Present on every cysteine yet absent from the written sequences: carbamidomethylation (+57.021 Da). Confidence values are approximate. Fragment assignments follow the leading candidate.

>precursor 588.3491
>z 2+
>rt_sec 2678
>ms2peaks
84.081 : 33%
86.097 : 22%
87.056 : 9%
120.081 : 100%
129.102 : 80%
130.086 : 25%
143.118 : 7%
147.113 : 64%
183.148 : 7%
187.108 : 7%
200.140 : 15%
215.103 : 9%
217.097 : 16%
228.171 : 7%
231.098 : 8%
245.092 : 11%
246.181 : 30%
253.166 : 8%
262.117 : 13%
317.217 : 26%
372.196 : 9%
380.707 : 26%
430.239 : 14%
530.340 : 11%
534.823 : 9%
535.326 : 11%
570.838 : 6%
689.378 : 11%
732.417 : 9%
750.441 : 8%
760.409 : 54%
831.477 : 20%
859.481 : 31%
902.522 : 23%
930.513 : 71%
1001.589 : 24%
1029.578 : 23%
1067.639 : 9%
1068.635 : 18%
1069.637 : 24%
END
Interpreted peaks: 84.08 = imm(K-NH3); 86.10 = imm(L/I); 87.06 = imm(N); 120.08 = imm(F); 129.10 = y1-H2O; 130.09 = y1-NH3; 147.11 = y1; 228.17 = y2-H2O; 246.18 = y2; 253.17 = b2-NH3; 262.12 = int. FN; 317.22 = y3; 372.20 = b7-NH3 2+; 380.71 = b7 2+; 430.24 = b8 2+; 689.38 = b6; 732.42 = a7; 760.41 = b7; 831.48 = y8-H2O; 859.48 = b8; 902.52 = a9; 930.51 = b9; 1001.59 = a10; 1029.58 = b10
Rank 1: LRGTFNAVAVK (99%)
PTMs: none
Chemical formula: C53H90N16O14
Calculated mass: 1174.6822 Da
Precursor mass error: +1.2 ppm
Matched intensity: 81%
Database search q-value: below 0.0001
From protein: Chaperonin GroEL (groEL, A0ABM5LTA9)
Position in protein: 265-275
Measured neutral mass: 1174.684 Da

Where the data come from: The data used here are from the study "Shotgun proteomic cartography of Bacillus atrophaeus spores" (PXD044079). The sample was taken from Bacillus atrophaeus ATCC 9372. Sample conditions: strain: ATCC 9372; material: spores; extract: SDS-PAGE single band, trypsin digest. The peptides come from proteins digested with trypsin. The instrument used was Q Exactive HF.